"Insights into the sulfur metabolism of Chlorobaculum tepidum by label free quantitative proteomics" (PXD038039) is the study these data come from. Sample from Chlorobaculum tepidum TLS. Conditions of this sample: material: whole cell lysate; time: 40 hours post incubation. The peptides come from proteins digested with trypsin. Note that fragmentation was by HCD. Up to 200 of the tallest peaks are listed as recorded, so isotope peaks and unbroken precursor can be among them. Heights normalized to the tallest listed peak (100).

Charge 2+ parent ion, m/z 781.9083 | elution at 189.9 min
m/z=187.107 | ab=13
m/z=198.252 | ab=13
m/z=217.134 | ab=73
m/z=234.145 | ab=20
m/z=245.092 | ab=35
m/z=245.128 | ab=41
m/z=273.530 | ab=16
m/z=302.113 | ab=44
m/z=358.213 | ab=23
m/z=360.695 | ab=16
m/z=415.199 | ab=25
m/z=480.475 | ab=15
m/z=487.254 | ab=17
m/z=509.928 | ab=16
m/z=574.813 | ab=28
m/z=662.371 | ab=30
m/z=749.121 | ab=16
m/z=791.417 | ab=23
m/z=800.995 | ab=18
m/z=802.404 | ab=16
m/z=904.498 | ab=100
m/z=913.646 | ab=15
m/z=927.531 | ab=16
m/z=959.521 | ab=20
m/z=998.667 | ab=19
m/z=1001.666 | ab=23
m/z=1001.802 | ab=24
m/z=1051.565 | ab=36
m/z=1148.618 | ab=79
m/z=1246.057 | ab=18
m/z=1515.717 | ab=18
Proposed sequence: FN[Ammonia-loss]GLPFLESIDLSK (prob. 0.75)
Precursor neutral mass: 1561.802 Da
What each peak is:
217.134: PF-CO internal
234.145: y2+
245.092: b2+
245.128: PF internal
302.113: b3+
358.213: LPF internal
415.199: b4+
487.254: PFLE internal
574.813: y10++
662.371: y6+
791.417: y7+
904.498: y8+
1051.565: y9+
1148.618: y10+